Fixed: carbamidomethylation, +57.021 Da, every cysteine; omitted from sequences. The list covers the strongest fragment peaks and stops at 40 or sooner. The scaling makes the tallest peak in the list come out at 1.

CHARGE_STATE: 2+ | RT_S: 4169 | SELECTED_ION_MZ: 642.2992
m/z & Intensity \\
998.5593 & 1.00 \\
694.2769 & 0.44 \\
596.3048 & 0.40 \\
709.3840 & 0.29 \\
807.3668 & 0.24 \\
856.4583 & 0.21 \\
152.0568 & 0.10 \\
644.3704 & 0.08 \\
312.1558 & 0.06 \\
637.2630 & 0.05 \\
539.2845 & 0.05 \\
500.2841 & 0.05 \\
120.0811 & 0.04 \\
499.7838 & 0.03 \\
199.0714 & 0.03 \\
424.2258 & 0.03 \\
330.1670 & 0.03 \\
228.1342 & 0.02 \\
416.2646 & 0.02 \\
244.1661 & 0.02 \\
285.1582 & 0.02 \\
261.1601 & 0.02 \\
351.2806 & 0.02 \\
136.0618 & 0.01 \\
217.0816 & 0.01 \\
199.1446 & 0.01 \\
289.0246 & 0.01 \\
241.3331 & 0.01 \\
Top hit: ESLFLGPES[Phospho]PK - 99%
Mods: phosphorylation on S9; Calculated mass: 1282.5846 Da; Intensity explained: 57%; Backbone bonds with an ion: 6 of 10; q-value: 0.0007; Order not shown by the fragments: E1-S2, P7-S9, P10-K11
What each peak is:
mz,ion
120.08,imm. F
199.07,b2-H2O
217.08,b2
244.17,y2
261.16,LF internal
312.16,b3-H2O
330.17,b3
539.28,y5-H3PO4
596.30,y6-H3PO4
637.26,y5
694.28,y6
709.38,y7-H3PO4
807.37,y7
856.46,y8-H3PO4

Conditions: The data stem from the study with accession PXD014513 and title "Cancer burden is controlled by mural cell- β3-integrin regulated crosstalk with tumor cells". Derived from Mus musculus. The study asks how beta3-integrin on mural cells (pericytes) controls paracrine crosstalk with tumor cells. Phosphoproteomes were compared between wild-type and beta3-integrin-null pericytes, and between B16F0 melanoma cells treated for 24 hours with conditioned medium from wild-type or beta3-integrin-null pericytes. Sample details: extract: TiO2 phosphopeptide enrichment. Protein cleavage by trypsin. Analysis was carried out on Q Exactive Plus.